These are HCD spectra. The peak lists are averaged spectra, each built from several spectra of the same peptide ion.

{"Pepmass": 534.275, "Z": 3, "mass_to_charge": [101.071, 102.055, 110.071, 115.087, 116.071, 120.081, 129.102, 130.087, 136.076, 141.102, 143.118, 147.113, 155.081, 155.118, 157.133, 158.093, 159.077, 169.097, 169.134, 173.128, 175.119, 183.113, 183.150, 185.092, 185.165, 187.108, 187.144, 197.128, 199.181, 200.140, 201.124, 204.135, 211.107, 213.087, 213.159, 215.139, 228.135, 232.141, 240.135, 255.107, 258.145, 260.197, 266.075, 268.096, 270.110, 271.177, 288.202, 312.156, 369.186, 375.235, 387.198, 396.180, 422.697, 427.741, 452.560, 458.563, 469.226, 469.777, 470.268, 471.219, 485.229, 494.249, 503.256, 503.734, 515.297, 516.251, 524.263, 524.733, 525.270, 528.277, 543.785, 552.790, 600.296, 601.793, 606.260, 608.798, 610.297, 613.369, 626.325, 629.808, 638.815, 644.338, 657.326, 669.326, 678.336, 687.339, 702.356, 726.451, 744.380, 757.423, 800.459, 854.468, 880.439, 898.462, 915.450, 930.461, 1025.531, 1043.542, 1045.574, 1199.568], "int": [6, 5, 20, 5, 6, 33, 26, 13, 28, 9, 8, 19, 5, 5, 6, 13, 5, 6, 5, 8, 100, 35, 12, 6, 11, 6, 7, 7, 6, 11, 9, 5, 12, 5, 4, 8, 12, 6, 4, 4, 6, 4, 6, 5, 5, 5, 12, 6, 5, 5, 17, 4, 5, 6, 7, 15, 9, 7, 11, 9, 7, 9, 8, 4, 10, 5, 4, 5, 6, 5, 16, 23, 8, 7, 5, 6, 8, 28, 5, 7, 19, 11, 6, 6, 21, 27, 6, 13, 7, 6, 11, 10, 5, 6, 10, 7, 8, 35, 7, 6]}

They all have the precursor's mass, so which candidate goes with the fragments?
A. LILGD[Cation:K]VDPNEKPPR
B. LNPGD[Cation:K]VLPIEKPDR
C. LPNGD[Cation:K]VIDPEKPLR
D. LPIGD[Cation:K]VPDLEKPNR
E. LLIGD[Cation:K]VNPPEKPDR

B fits best. Matched fragment ions of the b and y series: 2 for A, 13 for B, 9 for C, 2 for D and 6 for E.

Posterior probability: 99%
Annotated peaks: y1 175.119; y12++ 687.339; y12-H2O++ 678.336; y11++ 638.815; y3 387.198; y12+++ 458.563; y1-NH3 158.093; b2 228.135; b2-NH3 211.107; y5 644.338; a2 200.140; y4 515.297; y7 854.468; y10++ 610.297; y10-NH3++ 601.793; y11-H2O++ 629.808; y13++ 744.380; y3-H2O++ 185.092; y6 757.423; y7++ 427.741; y4++ 258.145; y5-H2O 626.325; y3-H2O 369.186; p-H2O+++ 528.277; immonium E 102.055